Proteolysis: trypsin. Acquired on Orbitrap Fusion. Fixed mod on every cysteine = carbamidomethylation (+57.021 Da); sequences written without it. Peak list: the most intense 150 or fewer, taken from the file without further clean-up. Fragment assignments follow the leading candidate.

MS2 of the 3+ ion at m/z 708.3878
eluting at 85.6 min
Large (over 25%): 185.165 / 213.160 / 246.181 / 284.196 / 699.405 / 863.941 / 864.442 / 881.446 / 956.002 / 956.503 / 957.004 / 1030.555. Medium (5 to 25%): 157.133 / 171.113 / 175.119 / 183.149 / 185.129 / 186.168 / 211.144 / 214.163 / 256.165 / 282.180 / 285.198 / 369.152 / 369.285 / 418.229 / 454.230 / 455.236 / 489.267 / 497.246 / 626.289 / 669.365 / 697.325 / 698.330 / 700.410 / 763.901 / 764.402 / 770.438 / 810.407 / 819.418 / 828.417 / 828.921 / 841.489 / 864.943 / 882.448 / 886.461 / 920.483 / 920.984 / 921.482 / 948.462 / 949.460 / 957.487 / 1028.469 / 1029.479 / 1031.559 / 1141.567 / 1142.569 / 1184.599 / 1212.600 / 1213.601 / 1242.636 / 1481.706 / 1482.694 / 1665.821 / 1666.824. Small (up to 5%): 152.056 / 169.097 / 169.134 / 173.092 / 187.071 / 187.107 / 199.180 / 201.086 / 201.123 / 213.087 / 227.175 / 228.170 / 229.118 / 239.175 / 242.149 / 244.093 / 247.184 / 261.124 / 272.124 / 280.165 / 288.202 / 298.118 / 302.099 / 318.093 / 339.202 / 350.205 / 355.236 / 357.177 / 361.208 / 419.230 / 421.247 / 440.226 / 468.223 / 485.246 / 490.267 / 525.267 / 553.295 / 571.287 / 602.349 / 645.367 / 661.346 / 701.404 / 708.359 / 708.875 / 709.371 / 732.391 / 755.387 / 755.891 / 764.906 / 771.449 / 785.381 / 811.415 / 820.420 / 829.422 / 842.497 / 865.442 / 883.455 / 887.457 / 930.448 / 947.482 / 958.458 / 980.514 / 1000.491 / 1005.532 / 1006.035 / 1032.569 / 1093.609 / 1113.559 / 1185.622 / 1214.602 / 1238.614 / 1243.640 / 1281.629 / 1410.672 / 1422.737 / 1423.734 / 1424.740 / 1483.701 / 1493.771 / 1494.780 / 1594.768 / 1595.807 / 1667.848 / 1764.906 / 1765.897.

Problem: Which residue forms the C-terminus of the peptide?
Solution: Lysine, i.e. K.

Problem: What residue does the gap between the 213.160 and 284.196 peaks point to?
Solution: A difference of 71.036 is observed; it matches alanine (A), residue mass 71.037.

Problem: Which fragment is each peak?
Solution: y2 +VK 246.18, y3 +D 361.21, y4 +G 418.23, y5 +A 489.27, y6 +L 602.35, y7 +P 699.41, y7++ 350.21, y8 +A 770.44, y10 +PY 1030.56, y12 +PD 1242.64, y14++ +QR 763.90, y15++ +E 828.42, y16++ +A 863.94, y17++ +I 920.48, y18++ +A 956.00, y19++ +V 1005.53, b2 +LV 213.16, b3 +A 284.20, b10 1093.61, y2-H2O 228.17, y14-NH3++ 755.39, y15-H2O++ 819.42, y18-NH3++ 947.48, b19-NH3++ 980.51, a2 185.17, internal-AI-CO 157.13, internal-AP 169.10, internal-VA 171.11, internal-AE-CO 173.09, internal-PL-CO 183.15, internal-AI 185.13, internal-AE 201.09, internal-PL 211.14, internal-PD 213.09, internal-LAG 242.15, internal-AGD 244.09, internal-AIA 256.17, internal-PY 261.12, internal-GDV 272.12, internal-APL 282.18, internal-PLAG 339.20, internal-VAIA 355.24, internal-LAGD 357.18, internal-PLAGD 454.23, internal-AEQR 485.25, internal-QRPD 497.25, internal-PLAGDV 553.30, a2 M+1 186.17, b2 M+1 214.16, y2 M+1 247.18, b3 M+1 285.20, y4 M+1 419.23, internal-PLAGD M+1 455.24, y5 M+1 490.27, y7 M+1 700.41, y14-NH3++ M+1 755.89, y14++ M+1 764.40, y14++ M+2 764.91, y8 M+1 771.45, y15++ M+1 828.92, y15++ M+2 829.42, y16++ M+1 864.44, y16++ M+2 864.94, y16++ M+3 865.44, y17++ M+1 920.98, y17++ M+2 921.48, y18++ M+1 956.50, y18++ M+2 957.00, y19++ M+1 1006.04, y10 M+1 1031.56, y10 M+2 1032.57, y12 M+1 1243.64

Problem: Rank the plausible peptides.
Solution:
1) LVAIAEQRPDPYAPLAGDVK	near certain

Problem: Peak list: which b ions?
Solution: b2, b3 and b10.

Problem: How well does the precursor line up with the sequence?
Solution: Computed m/z 708.3880, giving -0.3 ppm error.

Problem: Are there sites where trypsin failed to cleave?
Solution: No, none.